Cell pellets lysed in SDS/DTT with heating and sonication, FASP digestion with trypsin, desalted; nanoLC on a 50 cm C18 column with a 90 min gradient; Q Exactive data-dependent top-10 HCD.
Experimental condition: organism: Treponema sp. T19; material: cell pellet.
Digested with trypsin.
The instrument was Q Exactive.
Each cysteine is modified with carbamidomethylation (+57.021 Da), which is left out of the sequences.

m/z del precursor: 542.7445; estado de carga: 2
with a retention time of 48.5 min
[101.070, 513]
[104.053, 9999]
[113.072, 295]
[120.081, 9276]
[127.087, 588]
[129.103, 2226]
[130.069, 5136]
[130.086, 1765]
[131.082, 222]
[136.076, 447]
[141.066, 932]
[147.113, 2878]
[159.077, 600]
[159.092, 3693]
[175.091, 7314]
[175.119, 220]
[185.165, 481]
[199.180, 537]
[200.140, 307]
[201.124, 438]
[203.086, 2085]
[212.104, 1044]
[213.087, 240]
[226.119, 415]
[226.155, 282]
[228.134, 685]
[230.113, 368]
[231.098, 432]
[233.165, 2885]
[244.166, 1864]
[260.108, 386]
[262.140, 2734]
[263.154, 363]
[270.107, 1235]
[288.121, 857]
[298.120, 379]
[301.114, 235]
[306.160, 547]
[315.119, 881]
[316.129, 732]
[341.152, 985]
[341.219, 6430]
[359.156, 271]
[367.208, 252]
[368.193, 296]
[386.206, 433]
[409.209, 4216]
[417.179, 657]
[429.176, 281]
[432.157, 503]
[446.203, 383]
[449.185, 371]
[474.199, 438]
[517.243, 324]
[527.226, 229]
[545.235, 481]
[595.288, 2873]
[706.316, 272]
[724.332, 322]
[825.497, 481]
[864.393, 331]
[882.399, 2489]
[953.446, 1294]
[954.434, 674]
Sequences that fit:
* MAGTEWFDK	0.99
Modifications: none; Elemental formula: C49H69N11O15S; Precursor mass error: +4.5 ppm; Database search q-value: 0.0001; Protein match: Multiple sugar transport system substrate-binding protein (HMPREF9195_01391, A0AA87NRL8); Location: 213-221; Stretches of unproven order: none
Peak identities: 104.05 imm. M | 120.08 imm. F | 129.10 y1-H2O | 130.09 y1-NH3 | 131.08 internal GT-CO | 141.07 internal GT-H2O | 147.11 y1 | 159.08 internal GT | 159.09 imm. W | 175.09 a2 | 203.09 b2 | 212.10 internal AGT-H2O | 213.09 internal TE-H2O | 230.11 internal AGT | 231.10 internal TE | 260.11 b3 | 262.14 y2 | 270.11 internal GTE-H2O | 288.12 internal GTE | 298.12 internal EW-H2O | 316.13 internal EW | 359.16 internal AGTE | 409.21 y3 | 417.18 internal TEW | 449.19 internal WFD | 474.20 internal GTEW | 595.29 y4 | 706.32 y5-H2O | 724.33 y5 | 864.39 y7-H2O | 882.40 y7 | 953.45 y8